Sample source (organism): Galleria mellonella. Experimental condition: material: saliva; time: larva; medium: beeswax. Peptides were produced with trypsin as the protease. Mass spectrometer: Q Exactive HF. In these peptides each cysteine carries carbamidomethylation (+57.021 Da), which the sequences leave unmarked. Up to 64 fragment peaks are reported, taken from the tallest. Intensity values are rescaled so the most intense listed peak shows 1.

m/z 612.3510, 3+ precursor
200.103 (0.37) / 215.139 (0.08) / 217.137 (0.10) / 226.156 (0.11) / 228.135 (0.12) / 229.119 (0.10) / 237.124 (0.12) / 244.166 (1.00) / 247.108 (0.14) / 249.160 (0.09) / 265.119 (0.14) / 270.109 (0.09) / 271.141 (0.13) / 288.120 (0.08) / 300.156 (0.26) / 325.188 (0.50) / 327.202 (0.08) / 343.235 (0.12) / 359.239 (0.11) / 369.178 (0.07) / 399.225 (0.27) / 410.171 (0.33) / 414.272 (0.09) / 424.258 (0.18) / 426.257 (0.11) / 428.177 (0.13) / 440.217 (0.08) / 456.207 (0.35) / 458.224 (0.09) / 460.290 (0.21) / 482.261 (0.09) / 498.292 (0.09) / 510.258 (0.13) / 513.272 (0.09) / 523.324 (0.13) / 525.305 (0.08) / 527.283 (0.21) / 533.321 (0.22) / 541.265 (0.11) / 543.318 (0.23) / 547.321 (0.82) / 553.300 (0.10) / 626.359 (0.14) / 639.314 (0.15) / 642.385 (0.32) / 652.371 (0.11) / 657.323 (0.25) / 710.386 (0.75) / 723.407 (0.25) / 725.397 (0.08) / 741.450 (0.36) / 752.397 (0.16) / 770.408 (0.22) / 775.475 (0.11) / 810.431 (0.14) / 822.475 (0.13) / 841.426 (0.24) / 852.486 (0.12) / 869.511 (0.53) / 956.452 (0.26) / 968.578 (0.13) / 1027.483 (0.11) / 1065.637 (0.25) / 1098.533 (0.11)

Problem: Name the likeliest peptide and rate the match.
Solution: AQASELGLPVQVVEAVPK
Confidence in the match: 0.99
Alternative assignments: none found

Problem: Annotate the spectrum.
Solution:
b2	200.103
y2-H2O	226.156
y2	244.166
int. ASE-H2O	270.109
b3	271.141
int. ASE	288.120
int. ELG	300.156
int. PVQ	325.188
int. VQV	327.202
y3	343.235
int. VVEA	399.225
y4	414.272
int. PVQV	424.258
y8-H2O^2+	426.257
int. PVQVV	523.324
y5-H2O	525.305
y10^2+	533.321
y5	543.318
b7-H2O	639.314
y6	642.385
int. PVQVVE	652.371
b7	657.323
y7	741.450
b8-H2O	752.397
b8	770.408
y8-NH3	852.486
y8	869.511
y9	968.578
y10	1065.637
Apparently also in the isolation window: YTYIPTAADMYSTALR, 3+, precursor 612.97. Ions: b2 265.119, y3 359.239, y4 460.290, b4 541.265, y5 547.321, y6 710.386, y7 841.426, y8 956.452, y10 1098.533